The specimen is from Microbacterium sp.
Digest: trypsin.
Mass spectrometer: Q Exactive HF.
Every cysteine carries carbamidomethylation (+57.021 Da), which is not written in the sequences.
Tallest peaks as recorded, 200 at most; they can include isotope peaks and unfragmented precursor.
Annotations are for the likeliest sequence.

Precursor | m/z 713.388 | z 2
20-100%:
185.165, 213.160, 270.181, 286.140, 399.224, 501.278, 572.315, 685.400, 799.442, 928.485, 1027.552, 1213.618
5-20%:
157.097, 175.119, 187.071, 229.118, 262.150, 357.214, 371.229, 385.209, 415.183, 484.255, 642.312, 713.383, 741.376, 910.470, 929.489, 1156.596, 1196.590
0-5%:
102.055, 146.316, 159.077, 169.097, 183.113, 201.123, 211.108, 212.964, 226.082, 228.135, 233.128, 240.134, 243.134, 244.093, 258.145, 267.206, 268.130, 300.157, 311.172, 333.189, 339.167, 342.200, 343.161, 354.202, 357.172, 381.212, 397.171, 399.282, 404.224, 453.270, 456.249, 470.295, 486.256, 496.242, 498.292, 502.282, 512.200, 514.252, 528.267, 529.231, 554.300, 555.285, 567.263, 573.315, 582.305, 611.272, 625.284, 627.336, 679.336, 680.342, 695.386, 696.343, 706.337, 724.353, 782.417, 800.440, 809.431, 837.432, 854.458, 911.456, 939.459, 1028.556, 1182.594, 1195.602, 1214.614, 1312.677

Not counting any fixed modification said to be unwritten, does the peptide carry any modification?
No, there is none to report.

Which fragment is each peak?
175.119 is y1, 262.150 is y2, 333.189 is y3, 404.224 is y4, 501.278 is y5, 572.315 is y6, 685.400 is y7, 799.442 is y8, 928.485 is y9, 1027.552 is y10, 1156.596 is y11, 1213.618 is y12, 1312.677 is y13, 213.160 is b2, 270.181 is b3, 399.224 is b4, 498.292 is b5, 627.336 is b6, 741.376 is b7, 854.458 is b8, 484.255 is y5-NH3, 554.300 is y6-H2O, 555.285 is y6-NH3, 782.417 is y8-NH3, 910.470 is y9-H2O, 911.456 is y9-NH3, 1195.602 is y12-H2O, 1196.590 is y12-NH3, 381.212 is b4-H2O, 724.353 is b7-NH3, 837.432 is b8-NH3, 185.165 is a2, 371.229 is a4, 470.295 is a5, 713.383 is a7, 157.097 is internal VG, 159.077 is internal AS, 169.097 is internal AP, 187.071 is internal GE, 201.123 is internal EV-CO, 211.108 is internal EV-H2O, 226.082 is internal EN-H2O, 228.135 is internal NI, 229.118 is internal EV, 240.134 is internal APA, 244.093 is internal EN, 268.130 is internal VGE-H2O, 286.140 is internal VGE, 311.172 is internal APAA, 343.161 is internal VEN, 385.209 is internal VGEV, 415.183 is internal GEVE, 456.249 is internal VENI, 102.055 is imm(E), 502.282 is y5 isotope, 573.315 is y6 isotope, 800.440 is y8 isotope, 929.489 is y9 isotope, 1028.556 is y10 isotope, 1214.614 is y12 isotope

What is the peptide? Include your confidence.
{"IVGEVENIAPAASR": "high, 99%"}

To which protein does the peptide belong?
EfeM/EfeO family lipoprotein (NMQ05_10435, A0ACD4B1M9, Microbacterium maritypicum), residues 81 to 94; number of other genes with the same peptide: 1.

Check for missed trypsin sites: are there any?
It has none.

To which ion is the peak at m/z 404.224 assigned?
At m/z 404.224: y4, corresponding to the last 4 residues (AASR), charge 1+.

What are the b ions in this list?
b2, b3, b4, b5, b6, b7 and b8.